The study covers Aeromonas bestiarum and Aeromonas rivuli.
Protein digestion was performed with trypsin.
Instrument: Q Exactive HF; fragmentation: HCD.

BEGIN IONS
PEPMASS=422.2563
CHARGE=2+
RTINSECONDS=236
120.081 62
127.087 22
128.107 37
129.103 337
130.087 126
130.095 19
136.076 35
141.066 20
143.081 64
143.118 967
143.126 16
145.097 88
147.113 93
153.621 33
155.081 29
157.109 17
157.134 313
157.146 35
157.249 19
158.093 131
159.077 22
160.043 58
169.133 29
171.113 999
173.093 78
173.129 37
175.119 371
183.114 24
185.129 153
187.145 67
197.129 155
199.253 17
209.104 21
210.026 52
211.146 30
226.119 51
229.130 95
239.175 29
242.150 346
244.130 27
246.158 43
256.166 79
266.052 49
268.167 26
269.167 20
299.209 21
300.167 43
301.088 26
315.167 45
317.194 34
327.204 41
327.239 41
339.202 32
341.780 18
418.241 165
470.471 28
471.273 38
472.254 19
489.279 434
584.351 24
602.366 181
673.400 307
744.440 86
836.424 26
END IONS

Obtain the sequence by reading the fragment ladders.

Neutral precursor mass: 842.498 Da, from m/z 422.2563 at charge 2+.

The y-ion series, read from the C-terminus, with a start of 19.018 (water plus a proton):
y1 175.119: +156.101 = R
y2 246.158: +71.039 = A
y3 317.194: +71.036 = A
y4 418.241: +101.047 = T
y5 489.279: +71.038 = A
y6 602.366: +113.087 = L/I
y7 673.400: +71.034 = A
y8 744.440: +71.040 = A
MH+ - last y ion: 99.07 = V

The b-ion series, read from the N-terminus, with a start of 1.007 (one proton):
b2 171.113: +170.106 = a gap (could be A + V, or G + L/I, in either order)
b3 242.150: +71.037 = A

Sequence matched: VAALATAAR (theoretical mass 842.497 Da). The masses do not tell L from I, so that choice is not read from the ladders.

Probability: 99%
Labelled peaks: int(AA) 143.08; a2 143.12; int(AT-CO) 145.10; int(AT-H2O) 155.08; y1-H2O 157.11; int(AL-CO) 157.13; y1-NH3 158.09; b2 171.11; int(AT) 173.09; y1 175.12; int(AL) 185.13; int(ATA-H2O) 226.12; y2-NH3 229.13; b3 242.15; int(ATA) 244.13; y2 246.16; int(AAL) 256.17; y3-NH3 300.17; int(ATAA) 315.17; y3 317.19; int(AALA) 327.20; y4 418.24; y5-H2O 471.27; y5-NH3 472.25; y5 489.28; y6-H2O 584.35; y6 602.37; y7 673.40; y8 744.44